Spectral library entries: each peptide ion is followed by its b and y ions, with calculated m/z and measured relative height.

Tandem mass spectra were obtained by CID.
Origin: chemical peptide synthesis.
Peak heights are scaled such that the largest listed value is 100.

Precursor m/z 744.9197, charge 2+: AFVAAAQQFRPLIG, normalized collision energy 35
* 219.11  5 = b2
* 318.18  2 = b3
* 389.22  14 = b4
* 399.26  46 = y4
* 460.26  6 = b5
* 515.30  2 = y9++
* 531.29  13 = b6
* 545.79  34 = b10++
* 550.81  2 = y10++
* 555.36  36 = y5
* 586.33  12 = y11++
* 594.32  8 = b11++
* 635.87  55 = y12++
* 650.86  35 = b12++
* 659.35  15 = b7
* 702.43  31 = y6
* 707.40  83 = b13++
* 709.40  6 = y13++
* 787.41  16 = b8
* 830.49  13 = y7
* 934.48  29 = b9
* 958.55  12 = y8
* 1029.58  8 = y9
* 1090.58  100 = b10
* 1100.62  6 = y10
* 1171.66  3 = y11
* 1187.63  1 = b11
* 1300.72  3 = b12

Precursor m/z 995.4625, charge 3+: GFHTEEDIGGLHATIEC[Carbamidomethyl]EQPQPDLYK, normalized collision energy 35
* 310.18  5 = y2
* 342.16  6 = b3
* 408.66  3 = b7++
* 423.26  9 = y3
* 430.73  4 = y7++
* 443.20  3 = b4
* 493.71  2 = b9++
* 522.23  1 = b10++
* 538.29  4 = y4
* 572.25  4 = b5
* 578.77  3 = b11++
* 635.34  35 = y5
* 639.30  6 = y10++
* 647.30  14 = b12++
* 682.82  17 = b13++
* 701.29  6 = b6
* 703.82  2 = y11++
* 733.34  15 = b14++
* 760.36  7 = y12++
* 763.40  8 = y6
* 789.88  17 = b15++
* 810.88  5 = y13++
* 816.32  25 = b7
* 846.40  14 = y14++
* 854.40  38 = b16++
* 860.45  91 = y7
* 914.93  27 = y15++
* 929.40  29 = b8
* 934.42  26 = b17++
* 971.47  33 = y16++
* 986.42  60 = b9
* 998.94  3 = b18++
* 1028.49  25 = y18++
* 1043.44  4 = b10
* 1062.97  100 = b19++
* 1085.04  38 = y19++
* 1111.49  6 = b20++
* 1117.55  14 = y9
* 1142.55  16 = y20++
* 1156.53  26 = b11
* 1175.52  64 = b21++
* 1207.07  33 = y21++
* 1224.05  3 = b22++
* 1271.59  28 = y22++
* 1277.58  28 = y10
* 1281.56  24 = b23++
* 1293.59  8 = b12
* 1322.12  75 = y23++
* 1338.11  21 = b24++
* 1364.62  5 = b13
* 1390.65  6 = y24++
* 1406.63  36 = y11
* 1419.64  27 = b25++
* 1464.18  3 = y25++
* 1465.67  3 = b14
* 1519.71  16 = y12
* 1578.75  3 = b15
* 1620.76  20 = y13
* 1691.79  11 = y14
* 1707.80  3 = b16
* 1828.85  2 = y15

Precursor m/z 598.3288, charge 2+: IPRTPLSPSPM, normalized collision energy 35
* 211.14  2 = b2
* 247.11  95 = y2
* 334.14  7 = y3
* 367.25  7 = b3
* 431.20  52 = y4
* 431.76  5 = b8++
* 468.29  19 = b4
* 475.28  6 = b9++
* 493.26  4 = y9++
* 518.23  23 = y5
* 523.80  21 = b10++
* 541.79  36 = y10++
* 678.43  33 = b6
* 728.36  9 = y7
* 765.46  91 = b7
* 829.41  7 = y8
* 862.51  3 = b8
* 949.55  100 = b9
* 985.51  5 = y9
* 1046.60  2 = b10
* 1082.57  3 = y10

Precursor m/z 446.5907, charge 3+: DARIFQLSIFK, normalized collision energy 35
* 147.11  2 = y1
* 187.07  7 = b2
* 228.63  2 = b4++
* 247.65  3 = y4++
* 294.18  10 = y2
* 302.17  16 = b5++
* 304.19  15 = y5++
* 343.17  5 = b3
* 366.20  100 = b6++
* 368.22  13 = y6++
* 407.27  18 = y3
* 422.74  64 = b7++
* 441.76  2 = y7++
* 456.26  8 = b4
* 466.25  15 = b8++
* 494.30  93 = y4
* 498.30  2 = y8++
* 522.80  2 = b9++
* 576.35  20 = y9++
* 596.33  5 = b10++
* 603.32  17 = b5
* 607.38  100 = y5
* 611.87  2 = y10++
* 731.38  24 = b6
* 735.44  22 = y6
* 844.47  2 = b7

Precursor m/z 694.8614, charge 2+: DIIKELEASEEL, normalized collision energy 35
* 229.12  5 = b2
* 261.14  9 = y2
* 342.20  7 = b3
* 390.19  15 = y3
* 470.30  4 = b4
* 477.22  32 = y4
* 500.27  5 = b9++
* 548.26  58 = y5
* 564.79  8 = b10++
* 580.81  18 = y10++
* 599.34  6 = b5
* 629.31  75 = b11++
* 637.35  4 = y11++
* 677.30  55 = y6
* 712.42  59 = b6
* 790.38  4 = y7
* 841.47  100 = b7
* 912.50  84 = b8
* 919.43  10 = y8
* 999.54  56 = b9
* 1047.52  12 = y9
* 1128.58  36 = b10
* 1160.60  7 = y10
* 1257.62  11 = b11

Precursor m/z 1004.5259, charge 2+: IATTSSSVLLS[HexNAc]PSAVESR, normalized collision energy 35
* 391.19  4 = y3
* 490.26  3 = y4
* 561.29  2 = b6
* 648.32  2 = b7
* 745.38  100 = y7
* 747.39  11 = b8
* 811.42  4 = y14++
* 860.47  15 = b9
* 861.94  5 = y15++
* 947.98  3 = y17++
* 973.56  50 = b10
* 1035.50  22 = y8
* 1148.58  4 = y9
* 1261.66  7 = y10
* 1263.67  3 = b11

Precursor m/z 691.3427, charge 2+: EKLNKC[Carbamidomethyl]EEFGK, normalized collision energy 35
* 204.13  13 = y2
* 258.14  6 = b2
* 351.20  73 = y3
* 371.23  18 = b3
* 480.25  27 = y4
* 485.27  1 = b4
* 506.23  6 = y8++
* 516.24  2 = b8++
* 562.77  25 = y9++
* 589.78  3 = b9++
* 609.29  29 = y5
* 613.37  23 = b5
* 618.29  12 = b10++
* 626.82  57 = y10++
* 769.32  100 = y6
* 773.40  5 = b6
* 897.41  2 = y7
* 902.44  16 = b7
* 1011.46  67 = y8
* 1031.48  34 = b8
* 1124.54  74 = y9
* 1178.55  21 = b9
* 1235.57  21 = b10